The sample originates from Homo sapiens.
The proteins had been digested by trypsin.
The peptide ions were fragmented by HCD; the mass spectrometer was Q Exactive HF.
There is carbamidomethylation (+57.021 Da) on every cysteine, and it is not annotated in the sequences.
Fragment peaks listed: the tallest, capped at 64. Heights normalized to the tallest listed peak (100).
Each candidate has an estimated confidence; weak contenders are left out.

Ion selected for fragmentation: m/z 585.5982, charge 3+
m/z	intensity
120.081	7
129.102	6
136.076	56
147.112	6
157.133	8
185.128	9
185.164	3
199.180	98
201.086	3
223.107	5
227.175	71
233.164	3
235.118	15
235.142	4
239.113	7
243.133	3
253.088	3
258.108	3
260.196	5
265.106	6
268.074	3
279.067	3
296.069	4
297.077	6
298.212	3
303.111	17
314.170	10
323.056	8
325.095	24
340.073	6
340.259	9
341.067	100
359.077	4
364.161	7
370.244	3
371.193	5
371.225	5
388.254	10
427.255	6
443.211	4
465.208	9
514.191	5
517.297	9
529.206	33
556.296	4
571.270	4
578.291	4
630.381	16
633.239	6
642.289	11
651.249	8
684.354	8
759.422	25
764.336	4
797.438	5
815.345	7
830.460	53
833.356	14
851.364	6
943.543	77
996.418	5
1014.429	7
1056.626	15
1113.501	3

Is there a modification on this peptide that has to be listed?
Yes, the peptide bears oxidation on M14.

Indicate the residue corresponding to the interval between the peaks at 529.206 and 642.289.
Measured gap 113.083 versus residue mass 113.084: a match to leucine or isoleucine (L/I).

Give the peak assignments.
303.111 is y2, 529.206 is y4, 265.106 is y4^2+, 642.289 is y5, 235.118 is b2, 651.249 is b5, 764.336 is b6, 851.364 is b7, 1014.429 is b8, 1113.501 is b9, 239.113 is y2-CH4SO, 465.208 is y4-CH4SO, 578.291 is y5-CH4SO, 633.239 is b5-H2O, 833.356 is b7-H2O, 996.418 is b8-H2O, 364.161 is internal PEH, 514.191 is internal PWDD, 136.076 is Y immonium

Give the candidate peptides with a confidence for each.
HPWDDISYVLPEHM[+15.9949] 99%

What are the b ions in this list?
b2, b5, b6, b7, b8 and b9.